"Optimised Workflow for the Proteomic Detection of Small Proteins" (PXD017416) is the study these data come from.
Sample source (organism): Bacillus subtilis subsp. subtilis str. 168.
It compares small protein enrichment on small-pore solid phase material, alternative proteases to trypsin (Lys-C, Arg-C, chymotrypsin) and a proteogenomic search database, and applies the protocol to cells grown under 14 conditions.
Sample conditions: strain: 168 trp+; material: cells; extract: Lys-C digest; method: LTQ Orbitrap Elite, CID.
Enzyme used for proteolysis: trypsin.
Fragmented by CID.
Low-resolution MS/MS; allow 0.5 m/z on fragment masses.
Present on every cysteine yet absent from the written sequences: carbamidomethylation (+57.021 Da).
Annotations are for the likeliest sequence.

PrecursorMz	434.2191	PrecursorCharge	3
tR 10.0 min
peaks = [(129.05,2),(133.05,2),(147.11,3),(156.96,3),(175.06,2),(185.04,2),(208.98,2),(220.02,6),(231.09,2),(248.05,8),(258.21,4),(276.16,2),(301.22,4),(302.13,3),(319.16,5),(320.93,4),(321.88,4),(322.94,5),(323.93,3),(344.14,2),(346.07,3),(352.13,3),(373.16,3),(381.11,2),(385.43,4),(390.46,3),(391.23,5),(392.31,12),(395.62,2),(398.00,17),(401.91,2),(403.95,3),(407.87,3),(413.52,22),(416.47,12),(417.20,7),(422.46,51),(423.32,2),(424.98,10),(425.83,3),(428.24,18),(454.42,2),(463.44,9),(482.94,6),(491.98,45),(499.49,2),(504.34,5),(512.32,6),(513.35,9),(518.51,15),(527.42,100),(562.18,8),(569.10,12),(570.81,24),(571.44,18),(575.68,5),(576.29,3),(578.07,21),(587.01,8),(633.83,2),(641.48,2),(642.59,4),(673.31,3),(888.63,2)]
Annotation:
m/z 147.11: y1 +K
m/z 276.16: y2 +E
m/z 413.52: y3 +H
m/z 512.32: y4 +V
m/z 491.98: y9++
m/z 527.42: y10++ +A
m/z 570.81: y11++ +S
m/z 248.05: b2 +CS
m/z 319.16: b3 +A
m/z 888.63: b9
m/z 513.35: b10++ +H
m/z 578.07: b11++ +E
m/z 518.51: y10-H2O++
m/z 562.18: y11-H2O++
m/z 569.10: b11-H2O++
m/z 463.44: y8++ or b5
Candidates:
* CSAGSRAVVHEK: 0.99
Mods: only the fixed ones
Molecular formula: C52H89N19O18S
Precursor mass error: +0.1 ppm
Matched intensity: 52%
Cleavages seen: 7 of 11
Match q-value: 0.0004
Source protein: 1-pyrroline-5-carboxylate dehydrogenase 2 (putC, P94391)
Residues: 320-331
Observed mass: 1299.635 Da
Residues the ladder does not order: G4-V8